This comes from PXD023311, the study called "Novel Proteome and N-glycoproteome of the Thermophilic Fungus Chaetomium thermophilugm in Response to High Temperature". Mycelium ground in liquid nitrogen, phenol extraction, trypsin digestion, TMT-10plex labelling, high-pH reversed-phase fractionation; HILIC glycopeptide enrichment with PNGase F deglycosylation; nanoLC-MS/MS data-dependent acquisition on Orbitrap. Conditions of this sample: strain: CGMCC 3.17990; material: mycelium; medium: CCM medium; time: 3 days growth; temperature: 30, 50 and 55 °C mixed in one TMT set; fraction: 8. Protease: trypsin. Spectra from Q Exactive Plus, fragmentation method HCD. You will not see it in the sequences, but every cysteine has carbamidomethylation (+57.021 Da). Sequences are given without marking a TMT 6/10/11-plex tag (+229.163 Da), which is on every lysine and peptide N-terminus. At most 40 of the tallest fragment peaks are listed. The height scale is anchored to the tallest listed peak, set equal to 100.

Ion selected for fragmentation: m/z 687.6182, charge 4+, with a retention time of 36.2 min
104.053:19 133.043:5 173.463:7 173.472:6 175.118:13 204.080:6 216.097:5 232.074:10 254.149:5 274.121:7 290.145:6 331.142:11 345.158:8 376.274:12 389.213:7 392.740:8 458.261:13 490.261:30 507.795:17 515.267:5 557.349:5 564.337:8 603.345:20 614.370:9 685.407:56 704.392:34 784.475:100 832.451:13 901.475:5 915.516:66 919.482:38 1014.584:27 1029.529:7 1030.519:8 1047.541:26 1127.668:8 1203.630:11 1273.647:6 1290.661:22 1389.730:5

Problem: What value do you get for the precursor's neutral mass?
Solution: The calculation (m/z − 1.00728) × 4 returns 2746.444 Da.

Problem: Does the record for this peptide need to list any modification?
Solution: No, nothing to report.

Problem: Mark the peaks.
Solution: [(175.118, "y1 +R"), (290.145, "y2 +D"), (389.213, "y3 +V"), (490.261, "y4 +T"), (603.345, "y5 +I"), (704.392, "y6 +T"), (832.451, "y7 +Q"), (919.482, "y8 +S"), (1047.541, "y9 +Q"), (1203.630, "y11 +GV"), (1290.661, "y12 +S"), (1389.730, "y13 +V"), (557.349, "b3 +VLD"), (614.370, "b4 +G"), (685.407, "b5 +A"), (784.475, "b6 +V"), (915.516, "b7 +M"), (1014.584, "b8 +V"), (1127.668, "b9 +L"), (901.475, "y8-H2O"), (1029.529, "y9-H2O"), (1030.519, "y9-NH3"), (515.267, "y9-H2O 2+"), (204.080, "int CA-CO"), (216.097, "int QS"), (232.074, "int CA"), (274.121, "int LC"), (331.142, "int CAV"), (345.158, "int LCA"), (104.053, "M immonium"), (133.043, "C(cam) immonium")]

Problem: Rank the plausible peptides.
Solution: VLDGAVMVLCAVSGVQSQTITVDR 99%

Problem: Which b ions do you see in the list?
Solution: b3, b4, b5, b6, b7, b8 and b9.